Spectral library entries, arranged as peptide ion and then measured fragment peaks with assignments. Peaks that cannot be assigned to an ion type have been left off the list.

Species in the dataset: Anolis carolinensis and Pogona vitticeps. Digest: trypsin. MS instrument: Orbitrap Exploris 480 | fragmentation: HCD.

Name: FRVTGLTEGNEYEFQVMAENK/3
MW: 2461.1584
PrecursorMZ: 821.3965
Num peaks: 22
120.0814 61 immonium F
129.1028 100 y_1-H2O
136.0760 79 immonium Y
147.1137 25 y_1
261.1566 33 y_2
302.1546 30 internal VMA
372.1866 18 y_3-H2O
390.2005 20 y_3
461.2371 51 y_4
472.2540 21 b_9-H2O^2
592.2789 46 y_5
674.3988 29 b_6
691.3438 36 y_6
775.4449 17 b_7
815.4037 16 parent-H2O^3
819.4098 26 y_7
904.4880 29 b_8
961.5112 20 b_9
966.4751 31 y_8
967.4847 36 y_8 isotope
1075.5558 19 b_10
1204.6118 32 b_11
How sure: 0.99

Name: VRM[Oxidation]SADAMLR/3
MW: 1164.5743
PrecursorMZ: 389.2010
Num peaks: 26
112.0873 7 immonium R-NH3
159.0771 9 internal SA
175.1198 61 y_1
187.0713 8 internal AD
202.1116 6 b_3^2
236.6208 16 b_4-H2O^2
239.1528 11 b_2-NH3
245.1338 9 internal ML
245.6254 10 b_4^2
271.1768 17 y_2-NH3
272.1407 12 b_5-H2O^2
288.2036 57 y_2
318.1149 10 internal DAM
402.2127 6 y_3-NH3
403.2125 6 b_3
419.2446 65 y_3
426.2448 7 b_4-CH4SO
472.2391 8 b_4-H2O
490.2871 55 y_4
497.2824 7 b_5-CH4SO
533.2875 11 a_5
561.2847 11 b_5
587.2968 10 y_5-H2O
605.3081 100 y_5
612.3151 28 b_6-CH4SO
676.3163 22 b_6
How sure: 0.99

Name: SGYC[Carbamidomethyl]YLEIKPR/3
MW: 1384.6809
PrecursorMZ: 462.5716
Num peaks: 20
117.0665 12 a_2
133.0437 13 immonium C(cam)
136.0763 100 immonium Y
145.0619 15 b_2
175.1204 8 y_1
272.1725 16 y_2
296.1071 22 internal YC[Carbamidomethyl]-CO
324.1018 25 internal YC[Carbamidomethyl]
378.2466 7 y_6^2
381.1248 6 internal GYC[Carbamidomethyl]
400.2672 9 y_3
459.7758 9 y_7^2
513.3561 22 y_4
530.7941 4 y_8-H2O^2
539.7942 28 y_8^2
566.2348 7 internal C[Carbamidomethyl]YLE
642.3943 34 y_5
755.4809 26 y_6
918.5461 15 y_7
1078.5739 7 y_8
How sure: 0.99

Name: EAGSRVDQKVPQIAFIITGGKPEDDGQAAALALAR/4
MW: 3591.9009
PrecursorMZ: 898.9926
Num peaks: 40
120.0812 24 immonium F
175.1197 16 y_1
198.1239 14 internal PQ-CO
226.1211 35 internal PQ
339.2017 29 internal PQI
344.1965 19 internal TGGK
410.2424 17 internal PQIA
430.2795 15 y_4
526.7767 29 b_10-H2O^2
535.7822 52 b_10^2
543.3656 15 y_5
685.4385 34 y_7
699.3557 43 y_14^2
704.8818 23 b_13^2
715.3455 32 b_7
740.4001 16 b_14^2
756.4770 19 y_8
763.3979 18 y_15^2
813.9361 34 b_15^2
820.4276 29 y_17^2
825.3927 30 b_8-H2O
841.7996 21 y_25^3
842.1289 38 y_25^3 isotope
843.4009 24 b_8
862.4428 16 y_18-NH3^2
870.4730 36 b_16^2
870.9598 43 y_18^2
871.4645 52 y_18^2 isotope
894.4775 15 parent-H2O^4
927.5014 68 y_19^2
971.4814 35 b_9
984.0364 32 y_20^2
1042.5618 19 a_10
1052.5510 28 b_10-H2O
1070.5614 97 b_10
1093.0936 54 y_22^2
1149.6240 37 y_23^2
1262.1951 41 y_25^2
1262.6954 100 y_25^2 isotope
1397.7094 80 y_14
How sure: 0.99

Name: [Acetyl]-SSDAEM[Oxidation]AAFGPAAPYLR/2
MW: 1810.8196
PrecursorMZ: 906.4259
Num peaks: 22
120.0812 39 immonium F
127.0875 37 internal GP-CO
136.0763 48 immonium Y
155.0826 18 internal GP
175.1195 25 y_1
201.0877 9 internal AE
332.1099 10 b_3
348.1236 13 internal AEM[Oxidation]
403.1479 27 b_4
531.2971 9 y_4-NH3
532.1935 26 b_5
548.3206 79 y_4
619.3630 12 y_5
679.2271 37 b_6
750.2554 40 b_7
787.4447 47 y_7
821.2971 15 b_8
844.4725 100 y_8
991.5413 68 y_9
1062.5721 43 y_10
1133.6069 33 y_11
1280.6351 18 y_12
How sure: 0.99